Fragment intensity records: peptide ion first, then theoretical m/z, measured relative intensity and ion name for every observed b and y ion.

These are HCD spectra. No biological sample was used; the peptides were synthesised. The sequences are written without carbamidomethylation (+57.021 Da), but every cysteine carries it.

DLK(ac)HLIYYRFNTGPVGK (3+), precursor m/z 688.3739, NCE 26
959.005 800 b16(2+), 930.494 2199 b15(2+), 918.002 3899 y15(2+), 832.949 9999 y14(2+), 832.433 1999 b13(2+), 803.922 700 b12(2+), 764.420 3701 y13(2+), 762.451 400 b6
707.878 2700 y12(2+), 651.336 1700 y11(2+), 649.367 900 b5, 569.804 300 y10(2+), 536.283 1000 b4, 399.224 2099 b3, 229.118 600 b2, 204.134 1500 y2
147.113 400 y1

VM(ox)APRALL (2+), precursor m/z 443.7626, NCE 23
787.449 1800 y7, 755.423 1000 b7, 642.339 400 b6, 640.414 9999 y6, 569.377 3899 y5, 472.324 100 y4, 394.228 1999 y7(2+), 378.215 1999 b7(2+)
321.673 400 b6(2+), 318.148 1400 b3, 247.111 4399 b2, 245.186 200 y2, 132.102 800 y1

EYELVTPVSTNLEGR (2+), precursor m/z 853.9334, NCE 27
1414.754 300 y13, 1285.711 1000 y12, 1172.627 2900 y11, 1073.559 8900 y10, 972.511 9999 y9, 875.458 200 y8, 776.390 800 y7, 735.356 500 b6
689.358 300 y6, 634.308 1000 b5, 588.310 300 y5, 537.283 500 y10(2+), 535.240 1700 b4, 486.759 500 y9(2+), 422.156 2800 b3, 361.183 200 y3
293.113 900 b2, 232.140 300 y2

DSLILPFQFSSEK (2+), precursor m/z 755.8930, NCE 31
1195.636 1200 y10, 1082.552 4799 y9, 969.468 9999 y8, 872.415 600 y7, 725.346 600 y6, 597.288 900 y5, 542.318 200 b5, 541.779 400 y9(2+)
485.237 800 y8(2+), 450.219 600 y4, 429.234 2500 b4, 363.187 300 y3, 316.150 5200 b3, 203.066 700 b2, 147.113 100 y1

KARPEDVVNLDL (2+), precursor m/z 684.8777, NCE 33
1237.654 909 b11, 1122.627 909 b10, 1009.543 7091 b9, 895.500 7273 b8, 796.431 7091 b7, 697.363 6909 b6, 619.330 4000 b11(2+), 582.336 1091 b5
561.817 3636 b10(2+), 505.275 9821 b9(2+), 474.256 546 y4, 448.253 4911 b8(2+), 398.719 5457 b7(2+), 360.213 909 y3, 356.240 1818 b3, 349.185 4183 b6(2+)
247.129 5821 y2, 200.139 9999 b2, 132.102 3636 y1

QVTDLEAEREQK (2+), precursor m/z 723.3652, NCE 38
1317.664 600 y11, 1218.596 9999 y10, 1171.559 300 b10, 1117.548 4099 y9, 1002.521 6298 y8, 889.437 7597 y7, 760.395 6801 y6, 689.358 1700 y5
659.336 600 y11(2+), 650.312 1000 b11(2+), 609.802 700 y10(2+), 586.283 300 b10(2+), 560.315 2300 y4, 559.278 400 y9(2+), 501.764 500 y8(2+), 445.222 400 y7(2+)
444.209 600 b4, 404.214 200 y3, 329.182 600 b3, 275.171 600 y2, 228.134 2500 b2, 147.113 1100 y1